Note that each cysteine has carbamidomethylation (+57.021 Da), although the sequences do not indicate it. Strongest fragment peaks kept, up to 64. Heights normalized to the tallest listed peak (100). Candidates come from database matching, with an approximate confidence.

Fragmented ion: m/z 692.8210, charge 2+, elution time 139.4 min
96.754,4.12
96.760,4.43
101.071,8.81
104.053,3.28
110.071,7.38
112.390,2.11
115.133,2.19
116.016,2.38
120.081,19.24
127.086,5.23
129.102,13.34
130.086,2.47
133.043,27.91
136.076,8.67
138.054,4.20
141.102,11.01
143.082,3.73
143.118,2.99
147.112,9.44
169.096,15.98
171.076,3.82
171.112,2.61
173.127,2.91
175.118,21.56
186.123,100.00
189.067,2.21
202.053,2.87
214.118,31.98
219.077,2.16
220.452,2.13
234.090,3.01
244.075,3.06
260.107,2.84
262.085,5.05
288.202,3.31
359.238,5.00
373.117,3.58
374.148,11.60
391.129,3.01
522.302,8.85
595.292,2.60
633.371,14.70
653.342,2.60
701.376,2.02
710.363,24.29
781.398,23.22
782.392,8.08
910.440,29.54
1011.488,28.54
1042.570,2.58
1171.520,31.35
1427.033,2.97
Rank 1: NVCTEAGMYAIR - 99%
Modifications: only the fixed ones | Molecular formula: C57H93N17O19S2 | Matched intensity: 70% | Cleavages seen: 10 of 11 | Source protein: AAA+ ATPase domain-containing protein (TRIADDRAFT_63181, B3RLH5) | Position in protein: 343-354 | Measured neutral mass: 1383.627 Da | Order not fixed by the main ion series: N1-V2
Peak labels: y1+ (175.118), y2+ (288.202), y3+ (359.238), y4+ (522.302), y5+ (653.342), y6+ (710.363), y7+ (781.398), y8+ (910.440), y9+ (1011.488), y10+ (1171.520), b2+ (214.118), b3+ (374.148), a2+ (186.123), internal-GM (189.067), internal-CT-CO (234.090), internal-CT-H2O (244.075), internal-VC (260.107), internal-CT (262.085), internal-CTE-H2O (373.117), internal-CTE (391.129), imm M (104.053), imm C(cam) (133.043), imm Y (136.076)

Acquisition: The sample was obtained from Trichoplax sp. H2. The proteins had been digested by trypsin. The peptide ions were fragmented by HCD; the mass spectrometer was Q Exactive.